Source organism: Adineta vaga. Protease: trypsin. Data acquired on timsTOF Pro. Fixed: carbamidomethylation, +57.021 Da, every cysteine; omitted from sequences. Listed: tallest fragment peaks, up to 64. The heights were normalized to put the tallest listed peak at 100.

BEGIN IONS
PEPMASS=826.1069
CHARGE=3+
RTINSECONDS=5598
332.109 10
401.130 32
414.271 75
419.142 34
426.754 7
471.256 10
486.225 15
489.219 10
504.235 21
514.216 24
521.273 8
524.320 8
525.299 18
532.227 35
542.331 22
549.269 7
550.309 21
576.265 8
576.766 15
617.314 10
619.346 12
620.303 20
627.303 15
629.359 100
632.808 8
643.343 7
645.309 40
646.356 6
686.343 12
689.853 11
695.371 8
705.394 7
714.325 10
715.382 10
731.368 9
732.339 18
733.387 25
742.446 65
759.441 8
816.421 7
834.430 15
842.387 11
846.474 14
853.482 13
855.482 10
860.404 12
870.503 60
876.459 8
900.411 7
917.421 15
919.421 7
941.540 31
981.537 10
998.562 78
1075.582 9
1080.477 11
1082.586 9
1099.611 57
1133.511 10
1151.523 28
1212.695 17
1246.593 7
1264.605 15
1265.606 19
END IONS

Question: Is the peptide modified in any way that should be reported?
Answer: Modifications to report: none.

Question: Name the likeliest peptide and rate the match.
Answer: TDDSILSQGYALLTGAQLSQPVAK (prob. 0.99)

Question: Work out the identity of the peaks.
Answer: 414.271: y4; 542.331: y5; 629.359: y6; 742.446: y7; 870.503: y8; 941.540: y9; 998.562: y10; 1099.611: y11; 550.309: y11++; 1212.695: y12; 332.109: b3; 419.142: b4; 532.227: b5; 645.309: b6; 732.339: b7; 860.404: b8; 917.421: b9; 1080.477: b10; 1151.523: b11; 1264.605: b12; 525.299: y5-NH3; 853.482: y8-NH3; 426.754: y8-H2O++; 981.537: y10-NH3; 1082.586: y11-NH3; 401.130: b4-H2O; 514.216: b5-H2O; 627.303: b6-H2O; 714.325: b7-H2O; 842.387: b8-H2O; 1133.511: b11-H2O; 1246.593: b12-H2O; 617.314: a6; 1265.606: b12 M+1

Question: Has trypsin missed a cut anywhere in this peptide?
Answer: Missed sites: 0.

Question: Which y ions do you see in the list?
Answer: y4, y5, y6, y7, y8, y9, y10, y11 and y12.

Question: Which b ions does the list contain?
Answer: b3, b4, b5, b6, b7, b8, b9, b10, b11 and b12.